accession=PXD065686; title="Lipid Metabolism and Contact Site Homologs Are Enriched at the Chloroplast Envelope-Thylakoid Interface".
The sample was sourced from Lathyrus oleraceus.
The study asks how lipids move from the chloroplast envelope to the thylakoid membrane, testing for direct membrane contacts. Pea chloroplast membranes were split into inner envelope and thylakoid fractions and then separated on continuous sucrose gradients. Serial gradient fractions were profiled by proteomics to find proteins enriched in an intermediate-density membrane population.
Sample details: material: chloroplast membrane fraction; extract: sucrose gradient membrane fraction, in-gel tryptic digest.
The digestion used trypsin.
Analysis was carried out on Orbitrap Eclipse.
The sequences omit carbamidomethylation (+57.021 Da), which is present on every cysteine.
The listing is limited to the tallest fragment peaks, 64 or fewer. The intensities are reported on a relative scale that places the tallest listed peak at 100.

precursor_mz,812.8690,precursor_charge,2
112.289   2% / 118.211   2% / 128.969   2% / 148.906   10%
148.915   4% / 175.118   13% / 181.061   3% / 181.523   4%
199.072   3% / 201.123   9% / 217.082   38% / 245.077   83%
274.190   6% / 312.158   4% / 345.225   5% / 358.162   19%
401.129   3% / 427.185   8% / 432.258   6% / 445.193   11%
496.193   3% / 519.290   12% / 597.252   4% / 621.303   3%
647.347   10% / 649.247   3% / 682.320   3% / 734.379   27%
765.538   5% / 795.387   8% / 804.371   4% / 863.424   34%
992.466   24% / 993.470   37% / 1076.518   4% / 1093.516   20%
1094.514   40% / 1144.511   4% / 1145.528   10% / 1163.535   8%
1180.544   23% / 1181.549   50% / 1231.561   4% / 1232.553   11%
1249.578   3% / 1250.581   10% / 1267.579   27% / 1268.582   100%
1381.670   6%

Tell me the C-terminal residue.
Arginine, i.e. R.

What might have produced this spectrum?
1. DEISSTEESQSSAVR	0.99

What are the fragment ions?
ion	m/z
y1+	175.118
internal-IS	201.123
a2+	217.082
b2+	245.077
y2+	274.190
y3+	345.225
b3+	358.162
b4-H2O+	427.185
y4+	432.258
b4+	445.193
y5+	519.290
y6+	647.347
y13-NH3++	682.320
y7+	734.379
y8+	863.424
y9+	992.466
y10+	1093.516
y11+	1180.544
y12-H2O+	1249.578
y12+	1267.579

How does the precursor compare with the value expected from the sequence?
A theoretical m/z of 812.8685 puts the error at +0.7 ppm.

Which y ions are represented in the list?
y1, y2, y3, y4, y5, y6, y7, y8, y9, y10, y11 and y12.